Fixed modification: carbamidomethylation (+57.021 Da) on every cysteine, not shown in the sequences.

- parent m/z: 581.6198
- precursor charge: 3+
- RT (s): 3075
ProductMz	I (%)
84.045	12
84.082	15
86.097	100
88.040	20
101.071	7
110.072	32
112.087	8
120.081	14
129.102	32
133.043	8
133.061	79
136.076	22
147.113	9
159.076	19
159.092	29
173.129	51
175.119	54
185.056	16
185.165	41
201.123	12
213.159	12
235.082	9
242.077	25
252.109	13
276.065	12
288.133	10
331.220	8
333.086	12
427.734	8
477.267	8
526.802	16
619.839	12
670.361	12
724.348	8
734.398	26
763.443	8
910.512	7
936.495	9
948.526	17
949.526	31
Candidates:
1. DCGATWVVLGHSERR [very strong]
Calculated monoisotopic mass: 1741.8318 Da
Explained intensity: 54%
Bond coverage: 9 of 14
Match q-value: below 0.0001
Protein match: Triosephosphate isomerase (USP5, A0ABI7XRR2)
Protein positions: 927-941
Observed mass: 1741.838 Da
Peak labels:
  84.05 Imm-E-H2O
  86.10 Imm-L/I
  88.04 a1
  110.07 Imm-H
  112.09 Imm-R-NH3
  133.04 Imm-C(cam)
  159.09 Imm-W
  175.12 y1
  185.17 internal VL-CO
  213.16 internal VL
  276.07 b2
  288.13 internal TW
  331.22 y2
  333.09 b3
  427.73 y7++
  477.27 y8++
  526.80 y9++
  619.84 y10++
  670.36 y11++
  724.35 y6-NH3
  734.40 y13++
  936.50 y8-NH3

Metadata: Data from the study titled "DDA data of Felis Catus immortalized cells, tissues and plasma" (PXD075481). The sample was prepared from Felis catus. Conditions of this sample: material: brain tissue; health: healthy. The digest was prepared with trypsin. Acquired on Q Exactive HF with HCD.